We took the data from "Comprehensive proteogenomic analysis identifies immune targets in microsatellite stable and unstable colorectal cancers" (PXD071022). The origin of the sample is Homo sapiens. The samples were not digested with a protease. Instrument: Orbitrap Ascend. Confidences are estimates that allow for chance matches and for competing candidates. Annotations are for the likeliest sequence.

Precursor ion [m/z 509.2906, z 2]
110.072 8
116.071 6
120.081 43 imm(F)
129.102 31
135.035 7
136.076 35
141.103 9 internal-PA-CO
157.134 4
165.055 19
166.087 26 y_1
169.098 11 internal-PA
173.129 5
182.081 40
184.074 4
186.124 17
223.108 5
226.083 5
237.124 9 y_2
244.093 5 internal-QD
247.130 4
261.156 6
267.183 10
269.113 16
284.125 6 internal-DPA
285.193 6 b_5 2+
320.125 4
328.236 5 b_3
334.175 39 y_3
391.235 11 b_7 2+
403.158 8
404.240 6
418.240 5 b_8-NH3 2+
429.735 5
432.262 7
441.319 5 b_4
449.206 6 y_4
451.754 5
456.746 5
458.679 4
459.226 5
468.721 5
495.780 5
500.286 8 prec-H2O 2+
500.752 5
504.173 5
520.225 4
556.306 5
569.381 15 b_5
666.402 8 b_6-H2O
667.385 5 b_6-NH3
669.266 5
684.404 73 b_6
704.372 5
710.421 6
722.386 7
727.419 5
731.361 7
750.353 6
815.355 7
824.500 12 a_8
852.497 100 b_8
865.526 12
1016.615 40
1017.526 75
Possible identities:
* KKAIQDPAF	99%
Formula: C47H76N12O13
Calculated monoisotopic mass: 1016.5655 Da
Mass error: +1.1 ppm
Explained intensity: 46%
Cleavages seen: 6 of 8
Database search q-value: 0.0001